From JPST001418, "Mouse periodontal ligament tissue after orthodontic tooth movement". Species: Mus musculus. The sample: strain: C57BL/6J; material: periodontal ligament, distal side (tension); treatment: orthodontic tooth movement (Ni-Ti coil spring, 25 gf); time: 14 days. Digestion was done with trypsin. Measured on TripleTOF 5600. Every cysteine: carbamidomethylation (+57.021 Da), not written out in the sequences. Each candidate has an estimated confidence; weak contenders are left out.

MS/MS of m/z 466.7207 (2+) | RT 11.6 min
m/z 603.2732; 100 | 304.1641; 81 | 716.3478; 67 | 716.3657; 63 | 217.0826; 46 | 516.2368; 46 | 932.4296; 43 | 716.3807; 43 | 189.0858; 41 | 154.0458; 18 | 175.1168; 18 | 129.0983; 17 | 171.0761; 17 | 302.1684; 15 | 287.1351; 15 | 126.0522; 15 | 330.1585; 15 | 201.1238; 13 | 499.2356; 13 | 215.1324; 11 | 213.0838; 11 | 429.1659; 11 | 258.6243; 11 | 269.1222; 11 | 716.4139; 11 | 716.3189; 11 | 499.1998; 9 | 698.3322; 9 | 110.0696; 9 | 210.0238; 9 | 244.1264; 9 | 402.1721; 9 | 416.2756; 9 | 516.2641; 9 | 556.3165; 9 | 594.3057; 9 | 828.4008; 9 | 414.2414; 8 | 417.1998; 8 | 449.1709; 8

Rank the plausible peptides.
SEISPDER
Certainty: very high

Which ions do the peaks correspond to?
175.1168  y1+
304.1641  y2+
516.2368  y4+
258.6243  y4++
603.2732  y5+
716.3657  y6+
217.0826  b2+
417.1998  b4+
287.1351  y2-NH3+
189.0858  a2+
302.1684  a3+
932.4296  parent+
201.1238  internal IS
429.1659  internal SPDE

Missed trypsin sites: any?
Zero.

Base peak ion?
The signal at m/z 603.2732 corresponds to y5+, namely the last 5 residues (SPDER), charge 1+.

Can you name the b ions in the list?
b2 and b4.